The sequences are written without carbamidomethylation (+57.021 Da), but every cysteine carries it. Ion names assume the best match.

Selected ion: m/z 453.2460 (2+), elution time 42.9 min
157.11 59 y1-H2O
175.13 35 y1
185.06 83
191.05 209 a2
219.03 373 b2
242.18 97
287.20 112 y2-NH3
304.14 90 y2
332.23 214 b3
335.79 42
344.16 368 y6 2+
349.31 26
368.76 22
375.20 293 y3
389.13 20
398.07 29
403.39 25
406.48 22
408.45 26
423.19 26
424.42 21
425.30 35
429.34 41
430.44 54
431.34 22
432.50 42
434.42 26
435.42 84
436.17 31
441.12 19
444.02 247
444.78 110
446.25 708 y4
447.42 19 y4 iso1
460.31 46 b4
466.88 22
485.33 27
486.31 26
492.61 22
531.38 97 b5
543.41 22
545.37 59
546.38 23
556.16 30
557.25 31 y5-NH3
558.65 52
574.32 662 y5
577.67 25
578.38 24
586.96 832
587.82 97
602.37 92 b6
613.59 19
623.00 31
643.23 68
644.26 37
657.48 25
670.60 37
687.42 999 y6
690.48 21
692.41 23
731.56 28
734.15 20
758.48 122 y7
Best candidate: FALQAAER
Conf.: very strong, 99%
Mods: none
Chemical formula: C40H64N12O12
Error: +0.9 ppm
Explained intensity: 62%
Cleavages seen: 7 of 7
Source protein: 2-oxoisovalerate dehydrogenase subunit beta (bfmBAB, P37941)
Residues: 216-223
Termini: one end was not made by the enzyme

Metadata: Organism(s): Bacillus subtilis subsp. subtilis str. 168. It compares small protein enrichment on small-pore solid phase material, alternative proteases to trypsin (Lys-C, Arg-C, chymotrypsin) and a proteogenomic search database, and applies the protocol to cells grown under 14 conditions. Sample conditions: strain: 168 trp+; material: cells; extract: trypsin digest; method: LTQ Orbitrap Elite, CID. The digest was prepared with trypsin. Fragmentation | CID. The fragment scans are low resolution (about ±0.5 m/z).